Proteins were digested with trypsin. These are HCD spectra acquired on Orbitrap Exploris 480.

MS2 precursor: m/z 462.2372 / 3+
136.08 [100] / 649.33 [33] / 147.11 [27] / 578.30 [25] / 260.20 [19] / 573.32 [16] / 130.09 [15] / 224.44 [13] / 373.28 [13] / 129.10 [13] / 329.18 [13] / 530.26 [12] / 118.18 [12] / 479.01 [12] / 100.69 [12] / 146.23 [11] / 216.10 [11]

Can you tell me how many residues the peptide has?
Peptide length = 12 residues.

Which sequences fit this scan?
AKEMLYACTNIK (very strong)

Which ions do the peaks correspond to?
[(129.10, "y1-H2O"), (130.09, "y1-NH3"), (136.08, "immonium Y"), (147.11, "y1"), (216.10, "int. TN"), (260.20, "y2"), (329.18, "b3"), (578.30, "y5"), (649.33, "y6")]

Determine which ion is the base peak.
m/z 136.08: immonium Y, the immonium ion of tyrosine.